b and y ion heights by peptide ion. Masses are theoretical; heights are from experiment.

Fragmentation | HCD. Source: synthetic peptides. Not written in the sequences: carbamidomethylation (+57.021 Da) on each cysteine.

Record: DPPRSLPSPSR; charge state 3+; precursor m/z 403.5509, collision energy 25
```text
175.119 = 36 [y1];
180.106 = 37 [y3^2+];
213.087 = 83 [b2];
262.151 = 15 [y2];
272.148 = 296 [y5^2+];
277.140 = 18 [b5^2+];
310.140 = 3 [b3];
328.690 = 3 [y6^2+];
333.682 = 152 [b6^2+];
359.204 = 441 [y3];
382.208 = 82 [b7^2+];
425.725 = 22 [b8^2+];
446.236 = 165 [y4];
450.257 = 19 [y8^2+];
466.241 = 5 [b4];
498.783 = 999 [y9^2+];
543.289 = 477 [y5];
547.309 = 32 [y10^2+];
553.273 = 43 [b5];
656.373 = 2 [y6];
666.357 = 140 [b6];
743.405 = 10 [y7];
850.442 = 3 [b8]
```

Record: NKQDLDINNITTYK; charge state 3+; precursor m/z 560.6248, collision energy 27
```text
147.113 = 98 [y1];
243.145 = 90 [b2];
243.619 = 25 [b4^2+];
256.639 = 5 [y4^2+];
300.161 = 20 [b5^2+];
310.176 = 168 [y2];
313.181 = 16 [y5^2+];
357.674 = 212 [b6^2+];
370.203 = 18 [y6^2+];
371.204 = 59 [b3];
411.224 = 195 [y3];
414.217 = 41 [b7^2+];
427.224 = 50 [y7^2+];
471.238 = 56 [b8^2+];
483.766 = 55 [y8^2+];
486.231 = 258 [b4];
512.271 = 832 [y4];
528.259 = 142 [b9^2+];
541.280 = 6 [y9^2+];
584.801 = 42 [b10^2+];
597.822 = 2 [y10^2+];
599.315 = 141 [b5];
625.356 = 302 [y5];
635.325 = 25 [b11^2+];
685.849 = 3 [b12^2+];
714.342 = 999 [b6];
719.365 = 4 [y12^2+];
739.398 = 380 [y6];
767.381 = 7 [b13^2+];
783.412 = 13 [y13^2+];
827.426 = 165 [b7];
853.441 = 544 [y7];
941.469 = 62 [b8];
966.525 = 58 [y8];
1055.512 = 81 [b9];
1081.552 = 51 [y9];
1168.596 = 2 [b10]
```

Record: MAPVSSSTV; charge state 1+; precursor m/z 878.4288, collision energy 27
```text
203.085 = 24 [b2];
219.134 = 18 [y2];
300.138 = 125 [b3];
306.166 = 18 [y3];
393.198 = 8 [y4];
399.206 = 160 [b4];
480.230 = 106 [y5];
486.238 = 122 [b5];
573.270 = 86 [b6];
579.298 = 7 [y6];
660.302 = 71 [b7];
676.351 = 999 [y7];
747.388 = 33 [y8];
761.350 = 74 [b8]
```

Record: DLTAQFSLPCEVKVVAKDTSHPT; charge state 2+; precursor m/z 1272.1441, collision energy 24
```text
354.177 = 88 [y3];
529.262 = 78 [b5];
542.257 = 158 [y5];
657.284 = 64 [y6];
676.330 = 63 [b6];
763.362 = 50 [b7];
785.379 = 55 [y7];
834.425 = 89 [y15^2+];
856.416 = 112 [y8];
876.446 = 87 [b8];
955.484 = 92 [y9];
1001.519 = 262 [b18^2+];
1008.017 = 115 [y18^2+];
1054.553 = 57 [y10];
1072.046 = 53 [y19^2+];
1107.565 = 79 [y20^2+];
1158.089 = 141 [y21^2+];
1164.089 = 999 [b21^2+];
1212.615 = 193 [b22^2+];
1214.631 = 211 [y22^2+]
```

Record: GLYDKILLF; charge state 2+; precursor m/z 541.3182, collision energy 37
```text
166.086 = 999 [y1];
171.113 = 256 [b2];
279.170 = 301 [y2];
289.153 = 28 [b5^2+];
334.176 = 54 [b3];
402.237 = 24 [b7^2+];
449.203 = 132 [b4];
577.298 = 158 [b5];
690.382 = 566 [b6];
748.460 = 109 [y6];
803.466 = 419 [b7];
911.524 = 60 [y7];
916.550 = 55 [b8]
```

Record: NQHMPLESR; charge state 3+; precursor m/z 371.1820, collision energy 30
```text
175.119 = 311 [y1];
243.109 = 17 [b2];
256.108 = 20 [b4^2+];
262.151 = 671 [y2];
301.169 = 97 [y5^2+];
380.168 = 349 [b3];
391.194 = 999 [y3];
435.219 = 38 [y7^2+];
504.278 = 290 [y4];
511.208 = 174 [b4];
601.330 = 591 [y5];
608.261 = 17 [b5];
732.371 = 152 [y6]
```

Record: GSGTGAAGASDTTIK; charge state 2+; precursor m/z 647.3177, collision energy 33
```text
145.061 = 77 [b2];
147.113 = 291 [y1];
303.130 = 85 [b4];
361.245 = 56 [y3];
462.292 = 136 [y4];
664.351 = 206 [y6];
735.388 = 190 [y7];
792.410 = 999 [y8];
863.447 = 817 [y9];
934.484 = 314 [y10];
991.505 = 550 [y11];
1092.553 = 97 [y12]
```

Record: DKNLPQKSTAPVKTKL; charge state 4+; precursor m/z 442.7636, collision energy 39
```text
132.102 = 325 [y1];
244.129 = 782 [b2];
245.173 = 28 [y4^2+];
260.197 = 836 [y2];
284.658 = 56 [b5^2+];
294.708 = 17 [y5^2+];
338.186 = 37 [b9^3+];
343.234 = 931 [y6^2+];
358.172 = 691 [b3];
361.245 = 682 [y3];
378.753 = 128 [y7^2+];
394.216 = 24 [b11^3+];
433.266 = 112 [y12^3+];
456.251 = 102 [b8^2+];
471.256 = 917 [b4];
472.792 = 83 [y9^2+];
489.340 = 999 [y4];
506.775 = 66 [b9^2+];
536.840 = 131 [y10^2+];
542.293 = 199 [b10^2+];
546.318 = 24 [b15^3+];
568.309 = 145 [b5];
588.408 = 298 [y5];
649.396 = 117 [y12^2+];
685.461 = 572 [y6];
696.367 = 100 [b6];
756.498 = 131 [y7];
824.462 = 36 [b7];
857.545 = 64 [y8];
944.578 = 107 [y9];
1072.672 = 65 [y10]
```

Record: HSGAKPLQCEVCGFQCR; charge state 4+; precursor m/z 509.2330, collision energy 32
```text
175.119 = 213 [y1];
225.098 = 175 [b2];
232.108 = 52 [y3^2+];
282.120 = 27 [b3];
305.642 = 91 [y4^2+];
335.150 = 292 [y2];
353.157 = 100 [b4];
370.178 = 102 [b10^3+];
410.227 = 104 [b8^2+];
414.168 = 101 [y6^2+];
463.208 = 957 [y3];
481.252 = 140 [b5];
490.243 = 293 [b9^2+];
554.764 = 801 [b10^2+];
604.298 = 364 [b11^2+];
610.277 = 333 [y4];
667.298 = 999 [y5];
684.313 = 26 [b12^2+];
691.389 = 50 [b7];
712.824 = 78 [b13^2+];
819.447 = 61 [b8];
827.329 = 456 [y6];
926.397 = 25 [y7];
1108.520 = 15 [b10]
```

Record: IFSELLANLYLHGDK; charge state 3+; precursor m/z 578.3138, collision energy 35
```text
147.113 = 574 [y1];
261.160 = 680 [b2];
319.161 = 310 [y3];
348.192 = 127 [b3];
456.220 = 649 [y4];
477.234 = 159 [b4];
569.304 = 432 [y5];
572.311 = 249 [y10^2+];
590.318 = 195 [b5];
628.854 = 175 [y11^2+];
732.367 = 584 [y6];
845.452 = 218 [y7];
959.495 = 544 [y8];
1030.532 = 999 [y9];
1143.616 = 389 [y10]
```

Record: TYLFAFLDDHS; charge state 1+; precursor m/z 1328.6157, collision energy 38
```text
243.109 = 374 [y2];
265.118 = 999 [b2];
358.136 = 128 [y3];
378.202 = 375 [b3];
473.163 = 105 [y4];
525.271 = 51 [b4];
586.247 = 97 [y5];
596.308 = 34 [b5];
733.315 = 36 [y6];
804.352 = 22 [y7]
```

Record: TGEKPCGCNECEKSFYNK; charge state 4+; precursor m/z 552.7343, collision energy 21
```text
131.081 = 68 [y2^2+];
147.113 = 23 [y1];
159.076 = 154 [b2];
288.119 = 24 [b3];
337.152 = 21 [b6^2+];
365.663 = 19 [b7^2+];
393.711 = 21 [y6^2+];
458.232 = 19 [y7^2+];
493.539 = 16 [y11^3+];
538.247 = 41 [y8^2+];
567.221 = 19 [b10^2+];
598.241 = 62 [y14^3+];
602.769 = 28 [y9^2+];
640.939 = 83 [y15^3+];
659.790 = 51 [y10^2+];
683.954 = 474 [y16^3+];
702.961 = 999 [y17^3+];
739.806 = 26 [y11^2+];
768.316 = 39 [y12^2+];
896.858 = 83 [y14^2+]
```

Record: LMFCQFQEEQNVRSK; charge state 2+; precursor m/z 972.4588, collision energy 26
```text
245.132 = 280 [b2];
390.246 = 351 [y3];
392.200 = 105 [b3];
603.357 = 151 [y5];
731.416 = 297 [y6];
776.862 = 470 [y12^2+];
850.396 = 999 [y13^2+];
860.458 = 140 [y7];
915.917 = 120 [y14^2+];
955.416 = 147 [b7];
989.501 = 275 [y8];
1117.560 = 337 [y9];
1264.628 = 317 [y10];
1392.687 = 123 [y11]
```